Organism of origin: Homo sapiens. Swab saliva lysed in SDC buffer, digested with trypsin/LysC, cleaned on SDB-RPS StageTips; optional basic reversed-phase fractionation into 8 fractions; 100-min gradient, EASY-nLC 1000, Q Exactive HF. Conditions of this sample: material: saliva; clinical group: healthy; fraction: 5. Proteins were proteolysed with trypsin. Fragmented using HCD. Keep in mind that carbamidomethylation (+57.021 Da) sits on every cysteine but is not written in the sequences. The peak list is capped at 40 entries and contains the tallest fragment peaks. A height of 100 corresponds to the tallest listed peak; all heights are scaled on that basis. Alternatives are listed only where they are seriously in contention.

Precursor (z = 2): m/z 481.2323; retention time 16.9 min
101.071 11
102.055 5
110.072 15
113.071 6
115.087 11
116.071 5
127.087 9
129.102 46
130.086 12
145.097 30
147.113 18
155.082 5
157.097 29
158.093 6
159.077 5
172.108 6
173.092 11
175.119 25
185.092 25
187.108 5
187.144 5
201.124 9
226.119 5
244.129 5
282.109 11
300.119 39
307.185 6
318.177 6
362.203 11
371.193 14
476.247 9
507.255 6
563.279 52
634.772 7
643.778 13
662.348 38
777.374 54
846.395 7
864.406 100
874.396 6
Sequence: PSDVSATER
Posterior probability: 0.99
Formula: C38H64N12O17
Precursor mass error: -1.2 ppm
Source protein: USP6 N-terminal-like protein (USP6NL, Q92738)
Neutral mass: 960.450 Da
Matched peaks:
102.055,imm E
145.097,int. AT-CO
155.082,int. AT-H2O
157.097,a2
158.093,y1-NH3
159.077,int. SA
173.092,int. AT
175.119,y1
185.092,b2
187.108,int. VS
282.109,b3-H2O
300.119,b3
476.247,y4
563.279,y5
662.348,y6
777.374,y7
846.395,y8-H2O
864.406,y8